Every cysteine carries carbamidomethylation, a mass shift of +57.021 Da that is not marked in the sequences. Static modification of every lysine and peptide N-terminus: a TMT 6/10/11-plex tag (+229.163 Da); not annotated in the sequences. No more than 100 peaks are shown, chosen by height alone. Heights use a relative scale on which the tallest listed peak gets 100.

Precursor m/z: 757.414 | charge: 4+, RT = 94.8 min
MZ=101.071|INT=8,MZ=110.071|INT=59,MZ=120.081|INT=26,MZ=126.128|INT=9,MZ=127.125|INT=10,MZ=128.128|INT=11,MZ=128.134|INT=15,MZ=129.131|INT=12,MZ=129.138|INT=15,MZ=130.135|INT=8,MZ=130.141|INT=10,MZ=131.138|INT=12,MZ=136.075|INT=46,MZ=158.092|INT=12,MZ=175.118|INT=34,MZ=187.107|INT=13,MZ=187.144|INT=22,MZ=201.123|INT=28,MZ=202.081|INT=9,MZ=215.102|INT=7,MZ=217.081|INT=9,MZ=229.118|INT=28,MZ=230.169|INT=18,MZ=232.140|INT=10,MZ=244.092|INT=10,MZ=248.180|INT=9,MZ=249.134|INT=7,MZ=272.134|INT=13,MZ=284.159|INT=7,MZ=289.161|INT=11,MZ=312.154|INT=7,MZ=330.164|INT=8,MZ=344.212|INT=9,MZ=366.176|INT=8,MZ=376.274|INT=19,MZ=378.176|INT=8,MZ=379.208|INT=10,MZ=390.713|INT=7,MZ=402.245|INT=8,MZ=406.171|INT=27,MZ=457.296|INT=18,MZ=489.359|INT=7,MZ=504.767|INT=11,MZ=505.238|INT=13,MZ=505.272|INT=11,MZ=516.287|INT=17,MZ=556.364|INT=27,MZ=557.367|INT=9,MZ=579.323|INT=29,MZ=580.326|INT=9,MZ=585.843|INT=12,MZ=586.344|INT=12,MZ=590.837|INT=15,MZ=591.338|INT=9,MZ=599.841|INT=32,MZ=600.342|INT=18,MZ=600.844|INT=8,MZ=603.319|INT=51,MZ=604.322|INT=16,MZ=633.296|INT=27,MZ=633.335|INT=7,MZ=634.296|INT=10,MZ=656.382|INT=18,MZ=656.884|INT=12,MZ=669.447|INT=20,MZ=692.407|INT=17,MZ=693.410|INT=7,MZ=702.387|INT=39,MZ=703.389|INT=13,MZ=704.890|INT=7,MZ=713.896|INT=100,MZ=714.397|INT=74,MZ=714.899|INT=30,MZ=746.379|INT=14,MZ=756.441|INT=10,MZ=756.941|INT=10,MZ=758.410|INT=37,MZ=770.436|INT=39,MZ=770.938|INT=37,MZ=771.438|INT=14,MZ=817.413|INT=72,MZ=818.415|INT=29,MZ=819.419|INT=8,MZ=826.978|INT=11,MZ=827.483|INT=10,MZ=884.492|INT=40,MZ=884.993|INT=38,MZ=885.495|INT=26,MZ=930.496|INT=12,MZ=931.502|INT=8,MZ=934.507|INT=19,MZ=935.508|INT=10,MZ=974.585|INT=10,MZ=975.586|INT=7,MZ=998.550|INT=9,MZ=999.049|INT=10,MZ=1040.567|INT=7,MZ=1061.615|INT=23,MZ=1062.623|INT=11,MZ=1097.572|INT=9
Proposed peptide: NLVLTGFSHIDLIDLDTIDVSNLNR
How sure: very strong
Chemical formula: C131[13C]4H221N34[15N]O43 | Calculated monoisotopic mass: 3025.6287 Da | Share of listed intensity explained: 74% | Bond coverage: 21 of 24 | Source protein: SUMO-activating enzyme subunit 2 (Uba2, Q9Z1F9) | Location: 35-59 | Organism: Mus musculus | Observed mass: 3025.627 Da | Residues whose order the peaks leave open: T5-F7, L15-D16
Labelled peaks:
ion	m/z
imm(H)	110.071
imm(F)	120.081
reporter	126.128
reporter	127.125
reporter	128.128
reporter	128.134
reporter	129.131
reporter	129.138
reporter	130.135
reporter	130.141
reporter	131.138
y1-NH3	158.092
y1	175.118
int. VS	187.107
int. ID-CO	201.123
int. SN	202.081
int. DV	215.102
int. DT	217.081
int. ID	229.118
tag ion	230.169
y2-NH3	272.134
y2	289.161
int. LDT-H2O	312.154
int. LDT	330.164
b1	344.212
int. HID	366.176
y3	402.245
b2	457.296
y4	516.287
b3	556.364
b3 isotope	557.367
b9-H2O²⁺	590.837
b9-H2O²⁺ isotope	591.338
b9²⁺	599.841
b9²⁺ isotope	600.342
b9²⁺ 2nd isotope	600.844
y5	603.319
y5 isotope	604.322
b10²⁺	656.382
b10²⁺ isotope	656.884
b4	669.447
y6	702.387
y6 isotope	703.389
b11-H2O²⁺	704.890
b11²⁺	713.896
b11²⁺ isotope	714.397
b11²⁺ 2nd isotope	714.899
b12²⁺	770.436
b12²⁺ isotope	770.938
b12²⁺ 2nd isotope	771.438
y7	817.413
y7 isotope	818.415
y7 2nd isotope	819.419
b13²⁺	826.978
b13²⁺ isotope	827.483
b14²⁺	884.492
b14²⁺ isotope	884.993
b14²⁺ 2nd isotope	885.495
y8	930.496
y8 isotope	931.502
b7	974.585
b7 isotope	975.586
b16²⁺	998.550
b16²⁺ isotope	999.049
b8	1061.615
b8 isotope	1062.623

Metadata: Sample origin: Mus musculus. Recorded for this sample: material: CD4+ T cell blasts; extract: streptavidin affinity purification; mixed: p110δ-AviTag vs control pull-down, unstimulated vs TCR-stimulated. The peptides come from proteins digested with trypsin. Mass spectrometer Q Exactive Plus, fragmentation HCD.